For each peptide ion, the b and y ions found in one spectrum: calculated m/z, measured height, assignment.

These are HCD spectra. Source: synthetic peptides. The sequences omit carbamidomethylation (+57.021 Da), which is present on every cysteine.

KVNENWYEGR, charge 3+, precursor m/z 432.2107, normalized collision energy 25
175.119 6 y1+; 228.171 2 b2+; 232.140 28 y2+; 262.627 8 y4++; 342.214 4 b3+; 355.666 3 y5++
361.183 100 y3+; 386.193 2 b6++; 471.256 6 b4+; 524.246 77 y4+; 585.299 15 b5+; 710.326 10 y5+
771.378 17 b6+

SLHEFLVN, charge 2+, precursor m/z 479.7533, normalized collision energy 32
133.061 100 y1+; 201.123 1 b2+; 232.129 9 y2+; 338.182 21 b3+; 467.225 40 b4+; 614.293 60 b5+
727.377 45 b6+; 826.446 5 b7+

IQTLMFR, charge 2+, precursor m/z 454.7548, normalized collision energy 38
175.119 35 y1+; 242.150 17 b2+; 322.187 21 y2+; 343.198 5 b3+; 453.228 30 y3+; 566.312 27 y4+
667.360 100 y5+; 795.418 33 y6+

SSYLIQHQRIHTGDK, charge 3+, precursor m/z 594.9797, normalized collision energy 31
147.113 11 y1+; 175.071 19 b2+; 262.140 3 y2+; 279.138 1 y5++; 319.161 7 y3+; 338.135 25 b3+
413.730 3 y7++; 420.209 13 y4+; 451.219 11 b4+; 477.759 9 y8++; 546.289 30 y9++; 557.268 8 y5+
564.303 3 b5+; 610.318 40 y10++; 666.860 100 y11++; 670.352 2 y6+; 682.365 2 b11++; 692.361 1 b6+
723.402 96 y12++; 732.889 2 b12++; 761.400 1 b13++; 804.934 67 y13++; 818.913 9 b14++; 826.453 3 y7+
848.450 12 y14++; 954.512 4 y8+; 1091.570 5 y9+; 1219.629 1 y10+